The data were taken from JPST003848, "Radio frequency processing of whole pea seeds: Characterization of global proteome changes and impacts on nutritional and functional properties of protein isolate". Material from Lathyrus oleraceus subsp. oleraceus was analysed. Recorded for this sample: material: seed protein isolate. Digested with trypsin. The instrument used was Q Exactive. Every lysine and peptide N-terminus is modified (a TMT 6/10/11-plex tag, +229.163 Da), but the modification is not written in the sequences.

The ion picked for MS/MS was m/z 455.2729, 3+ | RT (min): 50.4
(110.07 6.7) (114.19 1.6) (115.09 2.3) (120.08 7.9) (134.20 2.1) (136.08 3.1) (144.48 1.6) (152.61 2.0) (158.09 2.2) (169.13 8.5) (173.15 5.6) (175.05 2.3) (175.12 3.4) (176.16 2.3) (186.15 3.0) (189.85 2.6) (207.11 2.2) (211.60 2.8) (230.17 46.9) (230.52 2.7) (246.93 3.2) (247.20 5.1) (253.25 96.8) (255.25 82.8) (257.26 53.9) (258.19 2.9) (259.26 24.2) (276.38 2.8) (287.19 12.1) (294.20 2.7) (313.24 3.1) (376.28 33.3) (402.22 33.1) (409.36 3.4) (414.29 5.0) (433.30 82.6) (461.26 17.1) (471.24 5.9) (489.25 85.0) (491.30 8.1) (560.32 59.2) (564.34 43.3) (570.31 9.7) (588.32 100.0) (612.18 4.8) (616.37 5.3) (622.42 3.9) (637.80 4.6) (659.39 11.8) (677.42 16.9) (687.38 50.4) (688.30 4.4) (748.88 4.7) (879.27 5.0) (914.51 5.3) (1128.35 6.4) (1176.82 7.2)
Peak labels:
b4 588.32
b3 489.25
y2 433.30
a4 560.32
b5 687.38
whole tag 230.17
y3 564.34
y1 376.28
b2 402.22
a3 461.26
y4 677.42
b1 287.19
a5 659.39
b4-H2O 570.31
b3-H2O 471.24
Leading candidate: GDSVVLMGK
Probability: 0.99
Formula: C54[13C]8H108N12[15N]2O17S | Calculated monoisotopic mass: 1362.7947 Da | Mass error: +1.6 ppm | Share of listed intensity explained: 60% | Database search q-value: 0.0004 | Precursor neutral mass: 1362.797 Da